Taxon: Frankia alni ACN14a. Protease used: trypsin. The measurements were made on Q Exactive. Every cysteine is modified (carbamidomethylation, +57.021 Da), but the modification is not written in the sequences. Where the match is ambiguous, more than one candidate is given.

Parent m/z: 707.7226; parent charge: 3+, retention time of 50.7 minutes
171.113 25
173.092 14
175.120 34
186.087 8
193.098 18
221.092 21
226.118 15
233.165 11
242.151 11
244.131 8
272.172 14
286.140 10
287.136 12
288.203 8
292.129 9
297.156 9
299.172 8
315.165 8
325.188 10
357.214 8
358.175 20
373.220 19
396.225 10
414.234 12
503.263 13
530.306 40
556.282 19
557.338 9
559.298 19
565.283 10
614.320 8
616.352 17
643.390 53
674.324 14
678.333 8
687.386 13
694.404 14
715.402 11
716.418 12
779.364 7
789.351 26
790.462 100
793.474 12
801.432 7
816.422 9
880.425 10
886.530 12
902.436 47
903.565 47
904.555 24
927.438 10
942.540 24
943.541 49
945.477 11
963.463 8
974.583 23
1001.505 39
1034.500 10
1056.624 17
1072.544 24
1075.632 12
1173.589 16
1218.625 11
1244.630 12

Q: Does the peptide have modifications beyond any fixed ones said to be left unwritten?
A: None.

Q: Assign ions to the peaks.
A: y1 175.12, int TAA-H2O 226.12, int TAA 244.13, y2 288.20, int LAN 299.17, int TAAL 357.21, b5 503.26, y4 530.31, b12-H2O²⁺ 565.28, b6 616.35, y5 643.39, b7 687.39, y6 790.46, b8 801.43, y7-NH3 886.53, b10 945.48, y8 974.58, y9 1075.63, b13 1218.63

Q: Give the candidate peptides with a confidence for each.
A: KMTAALANSGTTAIFINQLR - 99%